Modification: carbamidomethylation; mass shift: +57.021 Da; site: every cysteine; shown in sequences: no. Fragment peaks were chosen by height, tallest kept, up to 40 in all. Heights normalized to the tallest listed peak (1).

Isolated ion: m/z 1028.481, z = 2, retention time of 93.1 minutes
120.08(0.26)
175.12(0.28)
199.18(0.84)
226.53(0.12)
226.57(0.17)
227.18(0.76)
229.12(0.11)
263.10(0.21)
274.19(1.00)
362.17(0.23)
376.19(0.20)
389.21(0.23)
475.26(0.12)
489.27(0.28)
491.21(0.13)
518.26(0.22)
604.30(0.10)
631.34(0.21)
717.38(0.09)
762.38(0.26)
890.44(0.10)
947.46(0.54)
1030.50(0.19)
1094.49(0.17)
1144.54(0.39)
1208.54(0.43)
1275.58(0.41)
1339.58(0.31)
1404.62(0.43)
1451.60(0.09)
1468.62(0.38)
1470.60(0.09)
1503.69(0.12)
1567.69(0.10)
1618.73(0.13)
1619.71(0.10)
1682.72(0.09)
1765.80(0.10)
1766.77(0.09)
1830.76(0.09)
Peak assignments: y(2) = 274.19, a(2) = 199.18, b(2) = 227.18, y(8) = 947.46, y(12)-CH4SO = 1404.62, y(10) = 1208.54, y(11)-CH4SO = 1275.58, y(10)-CH4SO = 1144.54, y(12) = 1468.62, y(11) = 1339.58, b(4) = 489.27, y(1) = 175.12, imm. F = 120.08, y(6) = 762.38, y(3) = 389.21, int FDV = 362.17, y(4) = 518.26, y(5) = 631.34, int FD = 263.10, int IFD = 376.19, y(9)-CH4SO = 1030.50, y(9) = 1094.49, y(14)-CH4SO = 1618.73, int FDVE = 491.21, int IFDV = 475.26, y(13)-CH4SO = 1503.69, int VE = 229.12, y(15)-CH4SO = 1765.80, y(7) = 890.44, y(13) = 1567.69, y(14) = 1682.72, y(12)-NH3 = 1451.60, b(6) = 717.38
What it could be:
- LIFDVEMNM(ox)GQMLEDVR	0.99
Modifications: oxidation on M9
Chemical formula: C87H142N22O29S3
Backbone bonds with an ion: 15 of 16
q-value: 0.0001
From protein: 2-oxoacid:ferredoxin oxidoreductase, alpha subunit (Ferpe_0349, H9UAE7)
Residues: 302-318
Protein's organism: Fervidobacterium pennivorans

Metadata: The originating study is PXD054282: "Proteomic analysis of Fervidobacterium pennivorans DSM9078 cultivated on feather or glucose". In terms of species, the sample is from Fervidobacterium pennivorans DSM 9078. Protease used: trypsin. The instrument was Orbitrap Exploris 480.